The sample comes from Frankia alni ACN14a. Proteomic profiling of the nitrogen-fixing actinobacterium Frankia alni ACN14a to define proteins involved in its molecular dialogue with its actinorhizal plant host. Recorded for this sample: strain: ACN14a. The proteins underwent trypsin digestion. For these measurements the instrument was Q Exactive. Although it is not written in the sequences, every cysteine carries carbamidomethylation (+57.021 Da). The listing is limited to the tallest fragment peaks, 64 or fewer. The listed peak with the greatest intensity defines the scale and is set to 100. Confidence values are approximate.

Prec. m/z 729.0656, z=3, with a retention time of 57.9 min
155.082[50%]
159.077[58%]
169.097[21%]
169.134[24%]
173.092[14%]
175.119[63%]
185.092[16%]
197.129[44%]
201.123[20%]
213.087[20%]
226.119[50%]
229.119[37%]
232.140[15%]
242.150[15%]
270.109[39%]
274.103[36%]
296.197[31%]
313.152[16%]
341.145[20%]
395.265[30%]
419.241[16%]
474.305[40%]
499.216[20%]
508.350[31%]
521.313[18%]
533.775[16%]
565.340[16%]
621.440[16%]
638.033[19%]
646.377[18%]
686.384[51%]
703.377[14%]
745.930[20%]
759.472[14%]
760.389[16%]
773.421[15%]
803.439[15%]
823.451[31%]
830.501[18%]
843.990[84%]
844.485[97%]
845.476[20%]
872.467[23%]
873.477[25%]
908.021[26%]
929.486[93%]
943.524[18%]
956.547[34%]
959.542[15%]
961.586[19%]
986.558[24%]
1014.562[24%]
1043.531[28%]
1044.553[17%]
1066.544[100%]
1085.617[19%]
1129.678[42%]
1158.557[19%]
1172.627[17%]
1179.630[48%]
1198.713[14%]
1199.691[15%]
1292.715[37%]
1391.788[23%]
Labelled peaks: 175.119 [y1]; 474.305 [y4]; 686.384 [y6]; 872.467 [y7]; 929.486 [y8]; 1066.544 [y9]; 533.775 [y9^2]; 1179.630 [y10]; 1292.715 [y11]; 1391.788 [y12]; 745.930 [y13^2]; 843.990 [y15^2]; 908.021 [y17^2]; 956.547 [y18^2]; 638.033 [y18^3]; 159.077 [b2]; 274.103 [b3]; 499.216 [b6]; 155.082 [int PG]; 169.097 [int AP]; 169.134 [int PV-CO]; 185.092 [int DP-CO]; 197.129 [int PV]; 213.087 [int DP]; 226.119 [int PGA]; 270.109 [int DPG]; 296.197 [int PVV]; 341.145 [int ADPG]; 395.265 [int PVVV]; 508.350 [int PVVVL]; 521.313 [int PGAPVV]; 844.485 [y15^2 iso1]; 873.477 [y7 iso1]
Proposed peptides:
- SADPGAPVVVLLHGWPDSVLR - 99%
Modified residues: none; Mass error: +2.7 ppm; Bonds covered: 14 of 20; Observed mass: 2184.175 Da; Order not fixed by the main ion series: S1-A2, G5-A6, P7-V8, P16-D17, S18-L20